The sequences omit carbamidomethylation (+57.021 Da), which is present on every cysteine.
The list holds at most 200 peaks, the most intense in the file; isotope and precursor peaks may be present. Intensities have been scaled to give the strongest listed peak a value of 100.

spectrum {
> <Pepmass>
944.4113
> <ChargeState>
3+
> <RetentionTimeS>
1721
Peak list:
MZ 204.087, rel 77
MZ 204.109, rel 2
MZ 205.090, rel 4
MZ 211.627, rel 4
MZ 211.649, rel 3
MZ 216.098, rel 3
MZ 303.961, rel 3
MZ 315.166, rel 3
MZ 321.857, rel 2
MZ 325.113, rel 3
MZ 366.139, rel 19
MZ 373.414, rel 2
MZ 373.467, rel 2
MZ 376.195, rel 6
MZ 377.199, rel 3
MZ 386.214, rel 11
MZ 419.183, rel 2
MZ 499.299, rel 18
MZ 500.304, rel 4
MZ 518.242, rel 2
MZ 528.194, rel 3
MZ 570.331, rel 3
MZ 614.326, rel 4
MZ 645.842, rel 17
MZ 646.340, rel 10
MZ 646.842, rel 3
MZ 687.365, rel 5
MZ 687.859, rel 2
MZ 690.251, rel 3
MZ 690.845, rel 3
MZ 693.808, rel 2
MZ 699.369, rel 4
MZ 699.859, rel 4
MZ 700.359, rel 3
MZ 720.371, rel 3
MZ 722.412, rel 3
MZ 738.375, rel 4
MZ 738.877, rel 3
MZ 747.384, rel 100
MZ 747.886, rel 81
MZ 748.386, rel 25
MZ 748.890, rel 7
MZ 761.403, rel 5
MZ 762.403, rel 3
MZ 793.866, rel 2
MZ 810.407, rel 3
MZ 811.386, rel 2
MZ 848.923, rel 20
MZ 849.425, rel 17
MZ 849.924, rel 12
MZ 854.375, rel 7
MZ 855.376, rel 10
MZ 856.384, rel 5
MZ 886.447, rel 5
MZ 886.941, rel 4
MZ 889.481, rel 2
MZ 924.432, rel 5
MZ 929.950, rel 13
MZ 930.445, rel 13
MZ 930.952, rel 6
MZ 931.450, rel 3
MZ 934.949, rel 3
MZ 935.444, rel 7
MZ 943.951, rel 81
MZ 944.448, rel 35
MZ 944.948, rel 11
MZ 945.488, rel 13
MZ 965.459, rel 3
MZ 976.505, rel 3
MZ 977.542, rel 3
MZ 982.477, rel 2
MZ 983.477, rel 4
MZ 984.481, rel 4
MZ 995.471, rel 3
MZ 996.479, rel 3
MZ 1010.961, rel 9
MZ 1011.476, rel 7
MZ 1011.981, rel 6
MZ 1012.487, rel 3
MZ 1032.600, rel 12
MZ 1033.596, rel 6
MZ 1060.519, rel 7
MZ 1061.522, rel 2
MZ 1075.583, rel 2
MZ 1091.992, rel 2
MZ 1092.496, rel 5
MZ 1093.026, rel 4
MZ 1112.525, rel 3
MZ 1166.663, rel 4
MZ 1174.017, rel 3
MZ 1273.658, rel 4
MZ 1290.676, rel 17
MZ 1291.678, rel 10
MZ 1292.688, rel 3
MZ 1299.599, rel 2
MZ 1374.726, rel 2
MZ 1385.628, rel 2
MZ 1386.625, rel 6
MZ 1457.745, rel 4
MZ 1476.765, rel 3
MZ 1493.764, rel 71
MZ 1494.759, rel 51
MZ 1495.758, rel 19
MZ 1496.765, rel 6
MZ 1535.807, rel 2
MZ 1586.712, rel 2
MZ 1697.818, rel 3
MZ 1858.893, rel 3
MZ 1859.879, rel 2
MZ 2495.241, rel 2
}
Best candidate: TN(+1540.53)VSKFDLPNR
How sure: high
Formula: C114H187N19O63 | Precursor error: +3.8 ppm | Share of listed intensity explained: 63% | Cleavages seen: 7 of 10 | Observed mass: 2830.212 Da | Order not fixed by the main ion series: T1-N2, P9-R11
Annotation: ox HexNAc at 204.087; ox HexNAc isotope at 205.090; b2 at 216.098; b3 at 315.166; ox HexHexNAc at 366.139; y3 at 386.214; y4 at 499.299; y4 isotope at 500.304; ox Hex2HexNAc at 528.194; y5 at 614.326; Y0++ at 645.842; Y0++ isotope at 646.340; Y0++ 2nd isotope at 646.842; Y1++ at 747.384; Y1++ isotope at 747.886; Y1++ 2nd isotope at 748.386; Y1++ 3rd isotope at 748.890; y6 at 761.403; y6 isotope at 762.403; Y2++ at 848.923; Y2++ isotope at 849.425; Y2++ 2nd isotope at 849.924; y7 at 889.481; Y3++ at 929.950; Y3++ isotope at 930.445; Y3++ 2nd isotope at 930.952; Y3++ 3rd isotope at 931.450; y9 at 1075.583; Y5++ at 1091.992; Y5++ isotope at 1092.496; Y0 at 1290.676; Y0 isotope at 1291.678; Y0 2nd isotope at 1292.688; Y1 at 1493.764; Y1 isotope at 1494.759; Y1 2nd isotope at 1495.758; Y1 3rd isotope at 1496.765; Y3 at 1858.893

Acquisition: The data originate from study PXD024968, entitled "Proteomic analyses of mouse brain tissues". The sample was obtained from Mus musculus. The proteins underwent trypsin digestion. Instrument = Q Exactive HF; fragmentation = HCD.